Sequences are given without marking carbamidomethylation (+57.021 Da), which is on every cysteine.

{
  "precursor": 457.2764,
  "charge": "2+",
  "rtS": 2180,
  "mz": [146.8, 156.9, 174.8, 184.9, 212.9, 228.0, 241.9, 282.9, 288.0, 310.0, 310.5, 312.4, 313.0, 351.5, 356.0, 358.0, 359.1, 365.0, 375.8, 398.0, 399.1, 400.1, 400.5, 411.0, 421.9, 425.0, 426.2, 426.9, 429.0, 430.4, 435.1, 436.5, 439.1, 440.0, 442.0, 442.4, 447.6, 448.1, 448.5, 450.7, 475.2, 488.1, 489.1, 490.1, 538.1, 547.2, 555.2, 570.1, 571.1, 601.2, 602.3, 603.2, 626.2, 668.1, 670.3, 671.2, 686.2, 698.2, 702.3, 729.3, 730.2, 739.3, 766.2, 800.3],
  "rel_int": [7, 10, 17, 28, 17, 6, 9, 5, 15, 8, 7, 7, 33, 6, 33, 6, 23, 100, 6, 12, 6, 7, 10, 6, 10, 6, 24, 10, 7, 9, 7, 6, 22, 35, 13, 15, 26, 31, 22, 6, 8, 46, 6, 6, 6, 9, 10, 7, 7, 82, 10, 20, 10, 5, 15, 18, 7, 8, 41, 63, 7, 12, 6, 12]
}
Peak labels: 288.0 (y2 +IR), 359.1 (y3 +A), 488.1 (y4 +E), 601.2 (y5 +L), 729.3 (y6 +Q), 365.0 (y6^2), 800.3 (y7 +A), 400.5 (y7^2), 184.9 (b2 +IA), 313.0 (b3 +Q), 426.2 (b4 +L), 555.2 (b5 +E), 626.2 (b6 +A), 739.3 (b7 +I), 538.1 (b5-17), 448.1 (precursor-18^2), 489.1 (y4 isotope), 602.3 (y5 isotope), 730.2 (y6 isotope)
Interpretation: IAQLEAIR (confidence 0.99)
Calculated mass: 912.5393 Da; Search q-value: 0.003; Measured neutral mass: 912.538 Da; Peptide ends: one end was not made by the enzyme; Residues the ladder does not order: none

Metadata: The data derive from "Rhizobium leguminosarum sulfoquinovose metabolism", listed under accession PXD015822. Taxonomy: Rhizobium cf. leguminosarum. Conditions of this sample: material: whole cell lysate; treatment: sulfoquinovose. The digest was prepared with trypsin. How were the spectra acquired? On LTQ Orbitrap Elite, using CID. MS2 resolution: low (0.5 m/z tolerance).